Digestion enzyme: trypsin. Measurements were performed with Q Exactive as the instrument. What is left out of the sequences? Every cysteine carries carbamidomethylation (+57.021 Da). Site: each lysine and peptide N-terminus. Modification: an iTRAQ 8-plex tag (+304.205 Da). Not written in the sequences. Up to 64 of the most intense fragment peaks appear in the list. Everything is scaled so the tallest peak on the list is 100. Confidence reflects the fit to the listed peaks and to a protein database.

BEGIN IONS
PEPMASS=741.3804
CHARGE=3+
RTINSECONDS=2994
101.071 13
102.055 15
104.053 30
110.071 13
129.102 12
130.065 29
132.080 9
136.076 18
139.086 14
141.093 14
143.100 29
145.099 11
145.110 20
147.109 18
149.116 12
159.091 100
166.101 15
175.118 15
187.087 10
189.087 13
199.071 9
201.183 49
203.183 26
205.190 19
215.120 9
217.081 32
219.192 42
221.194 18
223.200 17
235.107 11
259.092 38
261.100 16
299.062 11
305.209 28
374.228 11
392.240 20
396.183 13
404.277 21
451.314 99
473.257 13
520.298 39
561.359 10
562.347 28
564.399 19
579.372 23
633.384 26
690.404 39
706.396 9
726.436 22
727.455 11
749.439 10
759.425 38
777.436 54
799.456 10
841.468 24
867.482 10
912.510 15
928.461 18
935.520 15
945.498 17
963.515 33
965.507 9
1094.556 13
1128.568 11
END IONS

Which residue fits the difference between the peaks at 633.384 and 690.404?
Taking the difference yields 57.020, in agreement with glycine (G), residue mass 57.021.

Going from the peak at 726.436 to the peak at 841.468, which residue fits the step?
Spacing 115.032 -> aspartate (D), residue mass 115.027.

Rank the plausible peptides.
1. SQLGSWMSEADFQK	99%

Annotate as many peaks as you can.
| m/z | ion |
|---|---|
| 159.091 | imm(W) |
| 451.314 | y1 |
| 777.436 | b5 |
| 520.298 | b2 |
| 690.404 | b4 |
| 759.425 | b5-H2O |
| 963.515 | b6 |
| 217.081 | internal SE |
| 104.053 | imm(M) |
| 562.347 | y2-NH3 |
| 305.209 | whole tag |
| 633.384 | b3 |
| 841.468 | y4 |
| 579.372 | y2 |
| 726.436 | y3 |
| 392.240 | b1 |
| 945.498 | b6-H2O |
| 102.055 | imm(E) |
| 935.520 | a6 |
| 912.510 | y5 |
| 101.071 | imm(Q) |
| 1094.556 | b7 |
| 189.087 | internal SE-CO |
| 1128.568 | y7 |
| 561.359 | y2-H2O |
| 749.439 | a5 |
| 199.071 | internal SE-H2O |

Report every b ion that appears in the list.
b1, b2, b3, b4, b5, b6 and b7.

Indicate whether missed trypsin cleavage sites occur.
No, none.

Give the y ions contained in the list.
y1, y2, y3, y4, y5 and y7.

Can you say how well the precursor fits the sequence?
theoretical_mz=741.3839; error=-4.7 ppm.